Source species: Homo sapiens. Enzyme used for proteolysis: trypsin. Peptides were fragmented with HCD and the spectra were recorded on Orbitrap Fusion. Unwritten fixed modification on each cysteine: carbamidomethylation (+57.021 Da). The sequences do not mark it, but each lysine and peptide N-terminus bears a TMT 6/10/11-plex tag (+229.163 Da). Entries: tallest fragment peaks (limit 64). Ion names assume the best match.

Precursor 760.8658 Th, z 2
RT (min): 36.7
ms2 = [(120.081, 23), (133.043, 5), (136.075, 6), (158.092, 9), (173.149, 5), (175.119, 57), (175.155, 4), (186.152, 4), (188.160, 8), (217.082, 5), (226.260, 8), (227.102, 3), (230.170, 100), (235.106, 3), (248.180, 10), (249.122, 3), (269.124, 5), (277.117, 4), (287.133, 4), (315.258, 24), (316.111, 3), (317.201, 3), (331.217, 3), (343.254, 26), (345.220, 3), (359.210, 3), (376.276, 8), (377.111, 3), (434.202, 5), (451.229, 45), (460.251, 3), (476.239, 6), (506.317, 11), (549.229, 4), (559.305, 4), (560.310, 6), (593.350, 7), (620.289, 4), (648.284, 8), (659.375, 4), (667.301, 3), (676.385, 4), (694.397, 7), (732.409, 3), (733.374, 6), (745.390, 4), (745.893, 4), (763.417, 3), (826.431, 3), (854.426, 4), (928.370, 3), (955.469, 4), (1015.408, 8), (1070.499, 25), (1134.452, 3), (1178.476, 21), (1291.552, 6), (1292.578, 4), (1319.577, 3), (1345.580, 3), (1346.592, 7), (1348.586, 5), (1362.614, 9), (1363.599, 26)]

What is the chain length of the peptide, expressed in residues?
Number of residues: 10.

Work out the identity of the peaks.
175.119 [y1] | 451.229 [y3] | 667.301 [y5] | 1015.408 [y8] | 1178.476 [y9] | 343.254 [b1] | 506.317 [b2] | 593.350 [b3] | 694.397 [b4] | 854.426 [b5] | 955.469 [b6] | 1070.499 [b7] | 158.092 [y1-NH3] | 287.133 [y2-NH3] | 434.202 [y3-NH3] | 549.229 [y4-NH3] | 676.385 [b4-H2O] | 315.258 [a1] | 826.431 [a5] | 217.082 [int(TD)] | 249.122 [int(FE-CO)] | 277.117 [int(FE)] | 377.111 [int(CTD)] | 120.081 [immonium F] | 133.043 [immonium C(cam)] | 136.075 [immonium Y] | 230.170 [tag ion]

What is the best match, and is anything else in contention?
IYSTCTDFER - 0.99

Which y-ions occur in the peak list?
y1, y3, y5, y8 and y9.